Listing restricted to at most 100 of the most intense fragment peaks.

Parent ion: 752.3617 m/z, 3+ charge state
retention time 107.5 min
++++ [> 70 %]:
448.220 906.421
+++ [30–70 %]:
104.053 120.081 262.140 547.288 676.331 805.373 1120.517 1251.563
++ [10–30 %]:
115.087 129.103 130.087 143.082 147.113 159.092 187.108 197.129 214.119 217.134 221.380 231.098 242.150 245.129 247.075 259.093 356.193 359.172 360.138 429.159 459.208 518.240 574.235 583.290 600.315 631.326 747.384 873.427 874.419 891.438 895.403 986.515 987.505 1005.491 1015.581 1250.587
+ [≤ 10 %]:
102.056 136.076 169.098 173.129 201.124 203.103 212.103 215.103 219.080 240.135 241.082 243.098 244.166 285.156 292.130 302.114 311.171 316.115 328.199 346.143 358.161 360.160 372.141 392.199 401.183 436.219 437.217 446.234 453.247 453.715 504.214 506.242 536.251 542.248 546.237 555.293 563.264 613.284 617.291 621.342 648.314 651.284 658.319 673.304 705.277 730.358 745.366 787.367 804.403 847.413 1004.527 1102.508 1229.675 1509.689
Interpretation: AAVNPFFGSIMDVTEEVWDK
Certainty: medium, 65%
Runners-up: AAVNPFFGSLMDVTEEVWDK (very low, 35%)
The I/L forms fit the peaks equally well.
Ion assignments, assuming the first:
ion	m/z
imm(E)	102.056
imm(M)	104.053
a2	115.087
imm(F)	120.081
y1-H2O	129.103
y1-NH3	130.087
b2	143.082
y1	147.113
imm(W)	159.092
internal-SI-CO	173.129
internal-DV-CO	187.108
internal-SI	201.124
internal-TE-CO	203.103
internal-NP	212.103
internal-VN	214.119
internal-DV	215.103
internal-PF-CO	217.134
internal-MD-CO	219.080
internal-TE	231.098
internal-EE-H2O	241.082
b3	242.150
internal-PF	245.129
internal-MD	247.075
internal-EE	259.093
y2	262.140
internal-AVN	285.156
internal-FGS	292.130
internal-WD	302.114
internal-VNP	311.171
a4	328.199
internal-MDV	346.143
b4	356.193
internal-EEV	358.161
internal-NPF	359.172
internal-TEE	360.138
internal-IMD	360.160
internal-PFF	392.199
internal-VWD	401.183
b5-NH3	436.219
y3	448.220
b5	453.247
y7(2+)	453.715
internal-VTEE	459.208
internal-NPFF	506.242
internal-PFFGS	536.251
y4	547.288
b6-NH3	583.290
b6	600.315
y5-H2O	658.319
y5	676.331
b7-NH3	730.358
b7	747.384
b8	804.403
y6	805.373
b9-H2O	873.427
b9	891.438
y7	906.421
b10-H2O	986.515
b10	1004.527
y8	1005.491
y9-H2O	1102.508
y9	1120.517
b12	1250.587
y10	1251.563

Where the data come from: Organism: Homo sapiens. Conditions of this sample: material: kidney tissue; method: LC-MS/MS, Q Exactive HF. MS2 fragmentation method: HCD.